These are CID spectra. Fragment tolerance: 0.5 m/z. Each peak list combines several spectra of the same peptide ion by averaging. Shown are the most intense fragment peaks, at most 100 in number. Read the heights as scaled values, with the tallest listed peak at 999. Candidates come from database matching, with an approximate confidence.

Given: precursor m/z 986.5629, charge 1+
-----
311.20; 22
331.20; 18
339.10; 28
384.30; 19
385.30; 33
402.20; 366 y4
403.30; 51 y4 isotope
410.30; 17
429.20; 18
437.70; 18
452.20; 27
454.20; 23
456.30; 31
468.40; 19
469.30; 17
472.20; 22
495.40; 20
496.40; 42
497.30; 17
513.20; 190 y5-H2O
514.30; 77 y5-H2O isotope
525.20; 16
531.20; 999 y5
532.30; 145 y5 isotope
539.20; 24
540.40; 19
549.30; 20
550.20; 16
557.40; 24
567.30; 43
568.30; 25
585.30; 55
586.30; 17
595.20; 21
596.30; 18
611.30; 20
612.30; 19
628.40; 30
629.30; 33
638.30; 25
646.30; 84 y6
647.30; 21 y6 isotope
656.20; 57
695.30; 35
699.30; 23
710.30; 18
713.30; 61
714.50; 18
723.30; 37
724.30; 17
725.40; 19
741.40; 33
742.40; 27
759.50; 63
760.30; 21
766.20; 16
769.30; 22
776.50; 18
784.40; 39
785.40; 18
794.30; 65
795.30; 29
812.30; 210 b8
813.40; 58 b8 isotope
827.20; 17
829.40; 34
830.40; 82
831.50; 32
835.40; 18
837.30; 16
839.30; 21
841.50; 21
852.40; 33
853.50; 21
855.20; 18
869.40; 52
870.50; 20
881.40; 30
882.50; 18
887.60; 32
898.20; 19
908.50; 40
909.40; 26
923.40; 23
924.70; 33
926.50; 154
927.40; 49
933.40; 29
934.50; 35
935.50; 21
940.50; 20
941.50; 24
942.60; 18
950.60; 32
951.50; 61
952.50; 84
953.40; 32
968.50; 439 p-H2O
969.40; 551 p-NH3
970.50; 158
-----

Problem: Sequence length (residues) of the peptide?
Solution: Its length is 9 residues.

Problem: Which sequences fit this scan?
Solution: VKLDEAGVR (firm, 99%)

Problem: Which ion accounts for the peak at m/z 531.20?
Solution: The signal at m/z 531.20 corresponds to y5, namely the last 5 residues (EAGVR), charge 1+.